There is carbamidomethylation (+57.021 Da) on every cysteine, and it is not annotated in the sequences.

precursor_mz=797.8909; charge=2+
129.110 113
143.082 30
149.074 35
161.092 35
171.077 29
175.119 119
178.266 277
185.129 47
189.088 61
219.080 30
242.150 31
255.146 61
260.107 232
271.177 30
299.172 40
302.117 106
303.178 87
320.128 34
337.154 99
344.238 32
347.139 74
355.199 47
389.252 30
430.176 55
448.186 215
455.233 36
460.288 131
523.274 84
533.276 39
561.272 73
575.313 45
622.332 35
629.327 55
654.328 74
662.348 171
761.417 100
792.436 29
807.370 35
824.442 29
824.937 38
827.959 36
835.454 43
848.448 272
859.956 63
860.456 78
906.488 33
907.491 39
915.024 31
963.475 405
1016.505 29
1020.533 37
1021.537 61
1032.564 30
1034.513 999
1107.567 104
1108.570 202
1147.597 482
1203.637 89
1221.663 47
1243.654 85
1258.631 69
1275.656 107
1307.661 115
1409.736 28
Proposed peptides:
* TSMQIADSVSDATLR: 99%
Calculated mass: 1593.7668 Da; Precursor mass error: +0.3 ppm; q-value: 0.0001; Protein match: Hypothetical conserved protein (RHE_CH00897, Q2KBS8); Protein positions: 484-498; Order not shown by the fragments: T1-S2, T13-L14
Annotation:
- 175.119: y1
- 389.252: y3
- 460.288: y4
- 575.313: y5
- 662.348: y6
- 761.417: y7
- 848.448: y8
- 963.475: y9
- 1034.513: y10
- 1147.597: y11
- 1275.656: y12
- 189.088: b2
- 320.128: b3
- 448.186: b4
- 561.272: b5
- 271.177: y2-NH3
- 1016.505: y10-H2O
- 1258.631: y12-NH3
- 629.327: y12-H2O++
- 171.077: b2-H2O
- 302.117: b3-H2O
- 430.176: b4-H2O
- 161.092: a2
- 533.276: a5
- 185.129: IA internal
- 219.080: SM internal
- 242.150: QI internal
- 260.107: MQ internal
- 347.139: SMQ internal

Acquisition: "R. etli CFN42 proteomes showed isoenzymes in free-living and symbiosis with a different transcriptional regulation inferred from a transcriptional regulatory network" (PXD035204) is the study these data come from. Derived from Rhizobium etli CFN 42. Sample conditions: strain: CFN42; material: free-living cells; setting: free-living culture; time: 6 h growth; medium: minimal medium with ammonium chloride and succinate. enzyme=trypsin. Peptides were fragmented with HCD and the spectra were recorded on LTQ.